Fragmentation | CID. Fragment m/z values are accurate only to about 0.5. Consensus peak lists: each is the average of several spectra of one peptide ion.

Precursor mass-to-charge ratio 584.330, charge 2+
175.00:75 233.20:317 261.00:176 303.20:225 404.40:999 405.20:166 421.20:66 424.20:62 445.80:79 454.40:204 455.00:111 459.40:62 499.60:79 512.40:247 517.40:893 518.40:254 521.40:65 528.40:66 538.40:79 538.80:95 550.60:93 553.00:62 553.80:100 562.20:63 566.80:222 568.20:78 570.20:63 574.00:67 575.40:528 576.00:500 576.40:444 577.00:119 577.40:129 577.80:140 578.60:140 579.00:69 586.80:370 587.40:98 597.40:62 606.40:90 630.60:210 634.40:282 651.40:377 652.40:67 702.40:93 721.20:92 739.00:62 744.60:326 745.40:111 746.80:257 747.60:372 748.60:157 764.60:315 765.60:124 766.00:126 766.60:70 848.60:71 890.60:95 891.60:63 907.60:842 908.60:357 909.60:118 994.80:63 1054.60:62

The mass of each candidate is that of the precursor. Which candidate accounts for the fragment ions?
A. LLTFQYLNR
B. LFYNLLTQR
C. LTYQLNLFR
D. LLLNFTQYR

B, peptide LFYNLLTQR.

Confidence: almost certain, 99%
Explained peaks: {"a2": 233.20, "y2": 303.20, "y3": 404.40, "y3 iso1": 405.20, "b3": 424.20, "y7^2": 454.40, "y4": 517.40, "y4 iso1": 518.40, "b4-NH3": 521.40, "b4": 538.40, "parent-H2O^2": 575.40, "y5": 630.60, "b5-NH3": 634.40, "b5": 651.40, "b5 iso1": 652.40, "y6": 744.60, "y6 iso1": 745.40, "b6": 764.60, "b6 iso1": 765.60, "b7-NH3": 848.60, "y7-NH3": 890.60, "y7-NH3 iso1": 891.60, "y7": 907.60, "y7 iso1": 908.60, "y8": 1054.60}